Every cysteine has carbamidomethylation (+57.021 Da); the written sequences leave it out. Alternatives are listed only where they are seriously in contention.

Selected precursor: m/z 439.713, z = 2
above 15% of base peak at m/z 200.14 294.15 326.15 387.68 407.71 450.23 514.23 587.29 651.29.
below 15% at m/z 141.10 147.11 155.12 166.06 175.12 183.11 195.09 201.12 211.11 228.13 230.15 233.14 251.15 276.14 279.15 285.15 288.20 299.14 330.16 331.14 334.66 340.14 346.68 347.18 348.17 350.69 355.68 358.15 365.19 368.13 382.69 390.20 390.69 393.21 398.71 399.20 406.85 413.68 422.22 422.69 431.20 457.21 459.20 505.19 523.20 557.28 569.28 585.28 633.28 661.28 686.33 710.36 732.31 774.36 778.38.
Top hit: NIHGYM[+15.9949]K
Estimated confidence: almost certain
Modified residues: oxidation on M6 | Bonds covered: 6 of 6 | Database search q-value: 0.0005 | Source protein: DNA repair protein RAD50 (RAD50, Q92878)
Ion assignments: 147.11: y(1), 195.09: int HG, 200.14: a(2), 211.11: b(2)-NH3, 228.13: b(2), 230.15: y(2)-CH4SO, 251.15: int IH, 276.14: y(2)-H2O, 294.15: y(2), 326.15: y(5)^2+, 347.18: b(3)-H2O, 348.17: b(3)-NH3, 350.69: y(6)-CH4SO^2+, 358.15: b(6)-NH3^2+, 365.19: b(3), 368.13: int GYM[+15.9949], 382.69: y(6)^2+, 393.21: y(3)-CH4SO, 407.71: precursor-CH4SO^2+, 422.22: b(4), 431.20: precursor-NH3^2+, 450.23: y(4)-CH4SO, 457.21: y(3), 505.19: int HGYM[+15.9949], 514.23: y(4), 557.28: a(5), 585.28: b(5), 587.29: y(5)-CH4SO, 651.29: y(5), 732.31: b(6)

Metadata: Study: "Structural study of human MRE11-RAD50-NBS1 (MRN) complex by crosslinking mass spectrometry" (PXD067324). Origin (species): Homo sapiens. The sample: material: purified recombinant MRN complex with ATM and DNA; strain: Expi293F (expression host); treatment: BS3 crosslinking with 80 bp dsDNA, ATP and ATM; extract: in-gel trypsin digest. The digesting enzyme was trypsin. Instrument used: Orbitrap Exploris 480. These are deconvoluted peaks, so an ion of higher charge, the precursor included, can appear at its 1+ m/z.